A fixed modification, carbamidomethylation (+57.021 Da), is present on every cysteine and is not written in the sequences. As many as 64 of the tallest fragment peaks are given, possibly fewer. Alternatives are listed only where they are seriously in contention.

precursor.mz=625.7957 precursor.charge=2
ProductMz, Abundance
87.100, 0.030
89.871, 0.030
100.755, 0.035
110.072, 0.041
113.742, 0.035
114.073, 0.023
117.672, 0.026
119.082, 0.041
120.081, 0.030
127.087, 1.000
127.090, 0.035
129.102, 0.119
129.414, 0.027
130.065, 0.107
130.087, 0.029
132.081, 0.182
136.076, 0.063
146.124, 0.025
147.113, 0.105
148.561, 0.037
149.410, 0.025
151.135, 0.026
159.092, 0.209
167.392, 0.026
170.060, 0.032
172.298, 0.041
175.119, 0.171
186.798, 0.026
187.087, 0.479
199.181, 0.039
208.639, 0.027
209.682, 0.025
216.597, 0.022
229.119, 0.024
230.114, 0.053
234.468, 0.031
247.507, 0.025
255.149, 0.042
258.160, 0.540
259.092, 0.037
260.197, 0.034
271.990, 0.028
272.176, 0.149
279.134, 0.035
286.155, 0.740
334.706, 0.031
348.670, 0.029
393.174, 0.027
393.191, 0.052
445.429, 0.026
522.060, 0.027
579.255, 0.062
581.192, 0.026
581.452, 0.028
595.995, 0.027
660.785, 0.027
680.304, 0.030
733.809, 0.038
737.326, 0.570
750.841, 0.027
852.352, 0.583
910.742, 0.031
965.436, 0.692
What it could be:
* VWIDGTGESMR (confidence 0.99)
Chemical formula: C53H83N15O18S
Monoisotopic mass: 1249.5761 Da
Mass error: +0.6 ppm
Matched intensity: 51%
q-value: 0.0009
Neutral mass: 1249.577 Da
Specificity: one end was not made by the enzyme
Order not shown by the fragments: V1-W2, G7-E8, S9-M10
Fragment assignments:
m/z 159.09: imm W
m/z 175.12: y1+
m/z 229.12: internal ID
m/z 258.16: a2+
m/z 286.16: b2+
m/z 393.19: y3+
m/z 579.26: y5+
m/z 680.30: y6+
m/z 737.33: y7+
m/z 852.35: y8+
m/z 965.44: y9+

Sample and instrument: For digestion, trypsin was used. The instrument was Q Exactive.